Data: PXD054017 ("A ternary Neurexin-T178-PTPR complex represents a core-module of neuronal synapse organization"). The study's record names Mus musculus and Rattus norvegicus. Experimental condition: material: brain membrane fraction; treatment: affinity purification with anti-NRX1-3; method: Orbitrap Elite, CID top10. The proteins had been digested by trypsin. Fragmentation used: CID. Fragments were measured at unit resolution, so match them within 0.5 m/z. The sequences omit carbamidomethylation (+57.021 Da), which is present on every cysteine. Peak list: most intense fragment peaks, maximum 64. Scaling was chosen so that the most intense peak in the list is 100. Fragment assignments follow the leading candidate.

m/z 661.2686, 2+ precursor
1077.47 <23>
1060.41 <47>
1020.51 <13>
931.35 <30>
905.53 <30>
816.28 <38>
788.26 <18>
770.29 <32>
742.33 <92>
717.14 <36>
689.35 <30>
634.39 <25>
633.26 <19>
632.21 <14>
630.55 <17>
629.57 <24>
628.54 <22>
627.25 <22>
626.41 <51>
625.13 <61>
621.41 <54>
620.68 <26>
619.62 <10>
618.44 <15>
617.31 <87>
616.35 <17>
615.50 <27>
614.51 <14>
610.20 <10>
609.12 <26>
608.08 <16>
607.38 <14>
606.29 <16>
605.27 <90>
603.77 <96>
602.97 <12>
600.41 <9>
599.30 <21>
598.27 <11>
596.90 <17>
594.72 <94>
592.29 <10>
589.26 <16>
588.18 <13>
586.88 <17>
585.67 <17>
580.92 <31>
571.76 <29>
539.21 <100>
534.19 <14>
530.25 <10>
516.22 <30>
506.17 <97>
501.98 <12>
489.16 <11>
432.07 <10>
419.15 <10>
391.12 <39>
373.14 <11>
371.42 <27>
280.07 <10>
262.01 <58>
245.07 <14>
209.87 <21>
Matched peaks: 262.01 is y2 +SR; 391.12 is y3 +E; 506.17 is y4 +D; 605.27 is y5 +V; 742.33 is y6 +H; 905.53 is y7 +Y; 1020.51 is y8 +S(+27.99); 1077.47 is y9 +G; 539.21 is y9++; 603.77 is y10++ +E; 245.07 is b2 +DE; 717.14 is b6; 816.28 is b7 +V; 931.35 is b8 +D; 1060.41 is b9 +E; 373.14 is y3-H2O; 489.16 is y4-NH3; 788.26 is a7; 606.29 is y5 iso1
Candidate: DEGS(+27.99)YHVDESR - fairly confident, 90%
Modified residues: formylation on S4
Formula: C53H76N16O24
Error: +0.6 ppm
Backbone bonds with an ion: 9 of 10
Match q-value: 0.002
Precursor neutral mass: 1320.523 Da